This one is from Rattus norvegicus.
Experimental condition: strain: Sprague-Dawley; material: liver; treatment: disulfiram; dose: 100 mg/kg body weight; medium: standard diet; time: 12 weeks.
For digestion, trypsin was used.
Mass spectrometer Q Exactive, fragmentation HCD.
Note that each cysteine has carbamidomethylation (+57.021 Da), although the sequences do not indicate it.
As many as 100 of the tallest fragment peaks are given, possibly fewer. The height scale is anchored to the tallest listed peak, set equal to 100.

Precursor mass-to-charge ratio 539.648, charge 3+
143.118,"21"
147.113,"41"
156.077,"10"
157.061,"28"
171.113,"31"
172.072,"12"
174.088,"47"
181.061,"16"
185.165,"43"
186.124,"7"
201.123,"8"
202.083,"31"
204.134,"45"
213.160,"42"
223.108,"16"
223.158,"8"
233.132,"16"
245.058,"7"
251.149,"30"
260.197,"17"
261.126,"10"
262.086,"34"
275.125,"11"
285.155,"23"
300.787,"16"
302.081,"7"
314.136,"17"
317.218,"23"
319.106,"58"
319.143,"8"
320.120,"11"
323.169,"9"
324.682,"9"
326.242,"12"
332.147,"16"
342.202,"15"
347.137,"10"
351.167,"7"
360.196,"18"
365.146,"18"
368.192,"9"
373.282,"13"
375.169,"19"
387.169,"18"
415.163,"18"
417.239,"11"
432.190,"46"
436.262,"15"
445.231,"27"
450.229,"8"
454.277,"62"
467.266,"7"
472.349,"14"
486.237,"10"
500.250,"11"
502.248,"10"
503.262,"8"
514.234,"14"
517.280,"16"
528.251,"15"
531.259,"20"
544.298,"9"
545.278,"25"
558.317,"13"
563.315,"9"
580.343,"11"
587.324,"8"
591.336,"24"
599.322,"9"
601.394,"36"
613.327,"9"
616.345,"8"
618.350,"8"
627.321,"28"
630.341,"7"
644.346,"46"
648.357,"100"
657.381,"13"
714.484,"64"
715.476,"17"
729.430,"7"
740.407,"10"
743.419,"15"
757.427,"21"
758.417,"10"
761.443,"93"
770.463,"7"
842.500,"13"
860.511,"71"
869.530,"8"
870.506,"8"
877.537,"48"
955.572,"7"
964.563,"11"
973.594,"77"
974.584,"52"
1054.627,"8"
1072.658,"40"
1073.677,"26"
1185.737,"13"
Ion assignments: 147.11 = y_1 | 204.13 = y_2 | 317.22 = y_3 | 454.28 = y_4 | 591.34 = y_5 | 648.36 = y_6 | 324.68 = y_6++ | 761.44 = y_7 | 860.51 = y_8 | 973.59 = y_9 | 1072.66 = y_10 | 1185.74 = y_11 | 171.11 = b_2 | 285.16 = b_3 | 432.19 = b_4 | 545.28 = b_5 | 644.35 = b_6 | 757.43 = b_7 | 186.12 = y_2-H2O | 368.19 = b_4-CH4SO | 415.16 = b_4-NH3 | 528.25 = b_5-NH3 | 580.34 = b_6-CH4SO | 627.32 = b_6-NH3 | 740.41 = b_7-NH3 | 143.12 = a_2 | 517.28 = a_5 | 616.35 = a_6 | 729.43 = a_7 | 172.07 = GN internal | 185.17 = IV-CO internal | 213.16 = IV internal | 233.13 = M(ox)I-CO internal | 251.15 = HL internal | 261.13 = M(ox)I internal | 262.09 = NM(ox) internal | 275.13 = HH internal | 319.11 = GNM(ox) internal | 326.24 = IVI internal | 332.15 = GHH internal | 360.20 = M(ox)IV internal | 375.17 = NM(ox)I internal | 445.23 = LGHH internal
Top candidate: LGNM(ox)IVIVLGHHLGK 99%
Modifications: oxidation on M4
Theoretical neutral mass: 1615.9232 Da
Share of listed intensity explained: 59%
Measured neutral mass: 1615.922 Da
Stretches of unproven order: L1-G2